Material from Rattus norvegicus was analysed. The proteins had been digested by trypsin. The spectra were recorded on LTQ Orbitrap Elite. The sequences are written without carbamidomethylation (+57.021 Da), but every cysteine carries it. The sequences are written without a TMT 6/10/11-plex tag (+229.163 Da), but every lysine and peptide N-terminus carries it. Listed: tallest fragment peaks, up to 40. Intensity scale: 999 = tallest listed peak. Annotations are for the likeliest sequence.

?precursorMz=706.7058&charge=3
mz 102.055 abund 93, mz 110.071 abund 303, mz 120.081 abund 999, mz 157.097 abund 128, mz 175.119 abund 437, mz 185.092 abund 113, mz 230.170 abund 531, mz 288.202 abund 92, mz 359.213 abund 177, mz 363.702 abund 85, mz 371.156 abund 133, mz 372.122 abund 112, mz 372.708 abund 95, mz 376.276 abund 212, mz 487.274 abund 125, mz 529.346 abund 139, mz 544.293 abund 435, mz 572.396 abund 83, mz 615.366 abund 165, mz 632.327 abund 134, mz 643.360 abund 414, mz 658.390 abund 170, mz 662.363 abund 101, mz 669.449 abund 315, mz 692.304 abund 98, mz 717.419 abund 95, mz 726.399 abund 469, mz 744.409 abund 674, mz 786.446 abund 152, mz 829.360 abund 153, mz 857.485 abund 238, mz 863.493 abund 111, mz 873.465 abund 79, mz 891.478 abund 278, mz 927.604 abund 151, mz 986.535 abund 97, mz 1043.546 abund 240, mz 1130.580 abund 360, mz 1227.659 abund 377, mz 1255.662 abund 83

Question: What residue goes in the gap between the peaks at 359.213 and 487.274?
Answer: The separation is 128.061, consistent with glutamine (Q) at residue mass 128.059.

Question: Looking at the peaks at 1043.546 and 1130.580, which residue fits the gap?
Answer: Peak-to-peak difference 87.034; matches serine (S), residue mass 87.032.

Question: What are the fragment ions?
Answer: y1 175.119, y2 288.202, y4 529.346, y5 658.390, y6 786.446, y7 857.485, y8 986.535, y9 1043.546, y10 1130.580, b1 359.213, b2 487.274, b3 544.293, b4 643.360, b5 744.409, b6 891.478, b5-H2O 726.399, b6-H2O 873.465, a4 615.366, int. GV 157.097, int. PS 185.092, int. PSGE 371.156, imm(E) 102.055, imm(F) 120.081, whole tag 230.170

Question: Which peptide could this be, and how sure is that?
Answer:
- EQGVTFPSGEAQEQLIR (prob. 0.99)

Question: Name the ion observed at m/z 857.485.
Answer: That peak, m/z 857.485, is y7: the last 7 residues (AQEQLIR), charge 1+.

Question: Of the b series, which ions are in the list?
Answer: b1, b2, b3, b4, b5 and b6.